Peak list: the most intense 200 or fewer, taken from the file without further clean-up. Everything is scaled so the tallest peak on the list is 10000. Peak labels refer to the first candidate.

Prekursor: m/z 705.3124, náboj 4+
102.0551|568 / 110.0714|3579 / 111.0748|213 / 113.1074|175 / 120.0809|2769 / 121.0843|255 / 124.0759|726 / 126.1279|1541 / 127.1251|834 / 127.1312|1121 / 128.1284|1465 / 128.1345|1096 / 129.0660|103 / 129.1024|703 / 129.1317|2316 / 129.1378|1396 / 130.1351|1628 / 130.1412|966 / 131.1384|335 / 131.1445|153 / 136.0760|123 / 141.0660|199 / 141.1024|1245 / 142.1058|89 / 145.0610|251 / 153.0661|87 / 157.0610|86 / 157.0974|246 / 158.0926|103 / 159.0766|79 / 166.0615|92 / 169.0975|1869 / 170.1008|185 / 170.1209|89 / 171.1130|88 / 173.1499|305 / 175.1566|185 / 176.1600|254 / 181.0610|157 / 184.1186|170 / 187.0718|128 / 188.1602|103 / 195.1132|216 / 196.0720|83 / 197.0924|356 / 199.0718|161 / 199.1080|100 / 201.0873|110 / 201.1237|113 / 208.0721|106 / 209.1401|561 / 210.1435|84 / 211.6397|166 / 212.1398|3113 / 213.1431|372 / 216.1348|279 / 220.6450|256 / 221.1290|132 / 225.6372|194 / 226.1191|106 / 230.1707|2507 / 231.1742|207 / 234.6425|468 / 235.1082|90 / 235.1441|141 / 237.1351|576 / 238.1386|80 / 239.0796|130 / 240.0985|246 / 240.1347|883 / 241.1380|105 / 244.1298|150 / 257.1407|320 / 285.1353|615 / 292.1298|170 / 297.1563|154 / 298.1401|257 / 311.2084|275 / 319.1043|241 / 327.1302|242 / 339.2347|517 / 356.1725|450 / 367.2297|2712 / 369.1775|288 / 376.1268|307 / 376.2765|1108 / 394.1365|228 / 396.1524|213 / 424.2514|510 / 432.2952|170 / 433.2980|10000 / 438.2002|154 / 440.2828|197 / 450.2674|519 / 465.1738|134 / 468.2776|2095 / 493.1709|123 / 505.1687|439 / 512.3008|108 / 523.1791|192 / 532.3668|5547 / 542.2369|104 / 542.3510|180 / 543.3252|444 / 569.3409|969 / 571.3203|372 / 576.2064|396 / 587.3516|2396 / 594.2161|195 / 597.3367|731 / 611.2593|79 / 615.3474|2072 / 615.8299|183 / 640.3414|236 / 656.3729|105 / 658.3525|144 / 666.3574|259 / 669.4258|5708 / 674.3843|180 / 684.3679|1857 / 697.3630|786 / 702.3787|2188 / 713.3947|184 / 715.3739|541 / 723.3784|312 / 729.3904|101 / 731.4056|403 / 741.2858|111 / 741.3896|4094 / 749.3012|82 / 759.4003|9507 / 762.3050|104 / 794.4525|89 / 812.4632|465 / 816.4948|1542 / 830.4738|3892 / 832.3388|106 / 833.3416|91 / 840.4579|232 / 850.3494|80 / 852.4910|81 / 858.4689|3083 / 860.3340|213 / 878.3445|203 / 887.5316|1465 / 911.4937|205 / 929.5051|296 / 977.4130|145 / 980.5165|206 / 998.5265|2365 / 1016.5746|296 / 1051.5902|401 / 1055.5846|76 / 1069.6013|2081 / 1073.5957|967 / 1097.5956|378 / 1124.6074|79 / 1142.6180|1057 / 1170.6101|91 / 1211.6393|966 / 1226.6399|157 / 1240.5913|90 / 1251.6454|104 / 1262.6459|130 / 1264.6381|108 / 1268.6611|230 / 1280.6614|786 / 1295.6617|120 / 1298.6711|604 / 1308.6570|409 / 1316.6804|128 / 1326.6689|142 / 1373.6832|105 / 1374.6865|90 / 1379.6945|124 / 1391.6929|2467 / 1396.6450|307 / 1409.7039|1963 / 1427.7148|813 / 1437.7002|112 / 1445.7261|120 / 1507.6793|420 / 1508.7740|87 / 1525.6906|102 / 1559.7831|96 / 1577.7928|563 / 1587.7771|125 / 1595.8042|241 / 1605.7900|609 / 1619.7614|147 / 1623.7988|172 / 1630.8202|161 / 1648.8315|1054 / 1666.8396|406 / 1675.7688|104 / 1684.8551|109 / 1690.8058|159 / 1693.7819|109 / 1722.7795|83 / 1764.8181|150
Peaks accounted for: y1 = 376.2765; y2 = 433.2980; y3 = 532.3668; y4 = 669.4258; y5 = 816.4948; y6 = 887.5316; y7 = 1016.5746; y8 = 1073.5957; y9 = 1240.5913; b1 = 367.2297; b1 2+ = 184.1186; b2 = 468.2776; b2 2+ = 234.6425; b3 = 615.3474; b4 = 702.3787; b5 = 759.4003; b6 = 858.4689; b7 = 929.5051; y8-H2O = 1055.5846; y9-H3PO4 = 1142.6180; y11-H3PO4 = 1396.6450; y12-H3PO4 = 1525.6906; b2-H2O = 450.2674; b2-H2O 2+ = 225.6372; b3-H2O = 597.3367; b4-H2O = 684.3679; b5-H2O = 741.3896; b6-H2O = 840.4579; b7-H2O = 911.4937; b8-H3PO4 = 998.5265; b9-H3PO4 = 1097.5956; b10-H3PO4 = 1226.6399; a1 = 339.2347; a2 = 440.2828; a3 = 587.3516; a4 = 674.3843; a5 = 731.4056; a6 = 830.4738; int. GV-CO = 129.1024; int. SG = 145.0610; int. GV = 157.0974; int. GE-CO = 159.0766; int. VA = 171.1130; int. GE = 187.0718; int. EA = 201.0873; int. HV-CO = 209.1401; int. SGV-H2O = 226.1191; int. FS = 235.1082; int. HV = 237.1351; int. SGV = 244.1298; int. FH-CO = 257.1407; int. FH = 285.1353; int. FSG = 292.1298; int. AFH = 356.1725; imm E = 102.0551; imm H = 110.0714; imm F = 120.0809; cleaved tag = 230.1707; reporter ion = 126.1279; reporter ion = 127.1251; reporter ion = 127.1312; reporter ion = 128.1284; reporter ion = 128.1345; reporter ion = 129.1317; reporter ion = 129.1378; reporter ion = 130.1351; reporter ion = 130.1412; reporter ion = 131.1384; reporter ion = 131.1445; imm H isotope = 111.0748; imm F isotope = 121.0843; int. HV-CO isotope = 210.1435; cleaved tag isotope = 231.1742; b2 2+ isotope = 235.1441; int. HV isotope = 238.1386
Best candidate: (tmt)-HTFSGVAS(ph)VES(ph)SS(ph)GEAFHVGK(tmt) (prob. 40%); or (tmt)-HTFSGVAS(ph)VESS(ph)S(ph)GEAFHVGK(tmt) (prob. 35%); or (tmt)-HTFSGVAS(ph)VES(ph)S(ph)SGEAFHVGK(tmt) (prob. 15%)
Source protein: Alpha-2-HS-glycoprotein (AHSG, P12763); Protein positions: 313-333; Species: Bos taurus

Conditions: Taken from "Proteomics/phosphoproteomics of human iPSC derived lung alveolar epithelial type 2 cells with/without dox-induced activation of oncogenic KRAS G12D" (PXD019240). The sample under study is from Homo sapiens. Sample conditions: strain: iPSC line with NKX2-1 GFP and SFTPC tdTomato reporters; material: iPSC-derived alveolar epithelial type 2 cells; genotype: doxycycline-inducible KRAS G12D in AAVS1; extract: phosphopeptide enrichment; tmt mix: doxycycline vs vehicle. The proteins were cleaved with trypsin. MS used: Q Exactive HF-X. Fragments with a clear isotope pattern were recalculated as singly charged ions.